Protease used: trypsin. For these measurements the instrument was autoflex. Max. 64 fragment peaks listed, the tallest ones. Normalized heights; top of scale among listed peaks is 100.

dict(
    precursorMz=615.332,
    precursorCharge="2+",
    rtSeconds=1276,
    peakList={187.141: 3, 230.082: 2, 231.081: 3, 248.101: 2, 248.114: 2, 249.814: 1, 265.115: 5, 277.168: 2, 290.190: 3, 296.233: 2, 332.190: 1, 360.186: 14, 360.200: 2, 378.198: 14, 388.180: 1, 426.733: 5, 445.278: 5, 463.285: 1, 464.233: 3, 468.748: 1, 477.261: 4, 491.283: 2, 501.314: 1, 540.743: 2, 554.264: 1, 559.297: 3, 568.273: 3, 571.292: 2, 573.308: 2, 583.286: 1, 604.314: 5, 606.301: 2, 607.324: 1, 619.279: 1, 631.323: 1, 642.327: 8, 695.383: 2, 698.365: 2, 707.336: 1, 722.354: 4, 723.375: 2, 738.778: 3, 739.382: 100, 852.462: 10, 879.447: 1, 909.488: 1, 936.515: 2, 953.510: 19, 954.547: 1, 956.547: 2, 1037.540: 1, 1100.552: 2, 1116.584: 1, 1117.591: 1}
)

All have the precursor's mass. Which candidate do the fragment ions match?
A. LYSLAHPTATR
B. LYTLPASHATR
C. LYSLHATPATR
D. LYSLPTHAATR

The peptide is LYTLPASHATR (B).

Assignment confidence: firm, 99%
Fragment assignments:
y7 739.382
y9 953.510
b3-H2O 360.186
b3 378.198
y8 852.462
y6 642.327
internal-YT 265.115
y8^2+ 426.733
y9^2+ 477.261
y7-NH3 722.354
y5 571.292
b4 491.283
a4 463.285
y10 M+1 1117.591
y5-NH3 554.264
b9-H2O^2+ 468.748
b10-H2O 1037.540
y10 1116.584